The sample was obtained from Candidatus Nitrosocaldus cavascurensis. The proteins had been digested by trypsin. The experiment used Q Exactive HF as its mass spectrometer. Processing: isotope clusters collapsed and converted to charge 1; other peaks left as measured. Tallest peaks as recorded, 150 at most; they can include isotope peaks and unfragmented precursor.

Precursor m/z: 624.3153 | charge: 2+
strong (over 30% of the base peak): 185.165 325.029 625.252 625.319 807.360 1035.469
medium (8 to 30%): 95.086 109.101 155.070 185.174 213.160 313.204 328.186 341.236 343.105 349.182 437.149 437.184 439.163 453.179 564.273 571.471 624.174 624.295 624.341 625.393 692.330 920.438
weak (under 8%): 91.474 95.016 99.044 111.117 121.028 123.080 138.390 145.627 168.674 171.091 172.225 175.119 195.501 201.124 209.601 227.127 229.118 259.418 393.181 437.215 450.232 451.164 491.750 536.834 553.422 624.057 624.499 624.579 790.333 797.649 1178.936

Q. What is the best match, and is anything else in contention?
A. VIDLDQNTSSR
Probability correct: 99%

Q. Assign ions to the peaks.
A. 175.119: y1+; 185.165: a2+; 201.124: int(ID-CO); 213.160: b2+; 229.118: int(ID); 328.186: b3+; 349.182: y3+; 450.232: y4+; 564.273: y5+; 692.330: y6+; 790.333: y7-NH3+; 807.360: y7+; 920.438: y8+; 1035.469: y9+

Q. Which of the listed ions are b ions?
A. b2 and b3.

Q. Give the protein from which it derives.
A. Putative Surface associated S-layer protein (NCAV_0187, A0A2K5AP30), residues 341 to 351.